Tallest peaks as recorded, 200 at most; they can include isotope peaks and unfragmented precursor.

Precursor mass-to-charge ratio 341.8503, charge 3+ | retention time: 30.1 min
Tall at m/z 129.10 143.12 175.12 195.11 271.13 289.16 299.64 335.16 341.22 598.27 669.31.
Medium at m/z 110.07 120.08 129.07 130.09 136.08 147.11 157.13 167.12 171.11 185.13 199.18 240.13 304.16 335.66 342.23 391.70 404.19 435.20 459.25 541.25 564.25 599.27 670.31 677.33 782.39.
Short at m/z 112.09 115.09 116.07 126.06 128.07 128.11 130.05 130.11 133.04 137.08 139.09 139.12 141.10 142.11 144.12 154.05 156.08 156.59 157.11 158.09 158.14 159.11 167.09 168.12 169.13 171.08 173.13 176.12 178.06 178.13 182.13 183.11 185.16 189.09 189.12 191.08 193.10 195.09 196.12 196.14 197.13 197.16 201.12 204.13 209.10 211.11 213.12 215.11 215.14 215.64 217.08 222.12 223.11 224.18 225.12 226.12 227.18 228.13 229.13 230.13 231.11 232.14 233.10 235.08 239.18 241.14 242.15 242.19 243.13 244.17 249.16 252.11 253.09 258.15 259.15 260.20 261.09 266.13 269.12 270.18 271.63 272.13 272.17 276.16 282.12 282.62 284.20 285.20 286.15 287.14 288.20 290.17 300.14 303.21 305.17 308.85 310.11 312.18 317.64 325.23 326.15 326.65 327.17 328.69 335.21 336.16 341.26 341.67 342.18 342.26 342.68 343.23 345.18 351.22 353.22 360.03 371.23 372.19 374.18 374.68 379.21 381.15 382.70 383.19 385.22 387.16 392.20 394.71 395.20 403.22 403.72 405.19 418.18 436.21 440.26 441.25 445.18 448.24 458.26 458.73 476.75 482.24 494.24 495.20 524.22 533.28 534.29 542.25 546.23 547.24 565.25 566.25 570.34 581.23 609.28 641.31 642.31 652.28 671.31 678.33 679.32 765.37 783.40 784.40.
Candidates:
- AGILAGHDNR, very high, 99%
PTMs: none
Chemical formula: C42H70N16O14
Intensity explained: 51%
Cleavages seen: 9 of 9
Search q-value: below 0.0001
Observed mass: 1022.529 Da
Residues the ladder does not order: none
Annotated peaks: 175.12 y1; 289.16 y2; 404.19 y3; 541.25 y4; 271.13 y4²⁺; 598.27 y5; 299.64 y5²⁺; 669.31 y6; 335.16 y6²⁺; 782.39 y7; 391.70 y7²⁺; 448.24 y8²⁺; 476.75 y9²⁺; 129.07 b2; 242.15 b3; 157.11 y1-H2O; 158.09 y1-NH3; 524.22 y4-NH3; 652.28 y6-NH3; 326.15 y6-H2O²⁺; 326.65 y6-NH3²⁺; 765.37 y7-NH3; 382.70 y7-H2O²⁺; 143.12 internal-GI-CO; 157.13 internal-LA-CO; 167.09 internal-GH-CO; 171.11 internal-GI; 185.13 internal-LA; 195.09 internal-GH; 199.18 internal-IL-CO; 227.18 internal-IL; 253.09 internal-HD; 266.13 internal-AGH; 284.20 internal-GIL; 310.11 internal-GHD; 379.21 internal-LAGH; 381.15 internal-AGHD; 110.07 H immonium; 112.09 R-NH3 immonium; 144.12 internal-GI-CO M+1; 158.14 internal-LA-CO M+1; 176.12 y1 M+1; 271.63 y4²⁺ M+1; 285.20 internal-GIL M+1; 290.17 y2 M+1; 300.14 y5²⁺ M+1; 335.66 y6²⁺ M+1; 392.20 y7²⁺ M+1; 405.19 y3 M+1; 542.25 y4 M+1; 599.27 y5 M+1; 670.31 y6 M+1; 671.31 y6 M+2; 783.40 y7 M+1; 784.40 y7 M+2

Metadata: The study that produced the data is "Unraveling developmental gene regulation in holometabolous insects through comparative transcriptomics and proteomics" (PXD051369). Sample origin: Bombyx mori. Sample details: material: whole animal; time: pupa, day 3 post-pupation; stage: pupa. Protease used: trypsin. Instrument used: Orbitrap Exploris 480. Fragmentation used: HCD.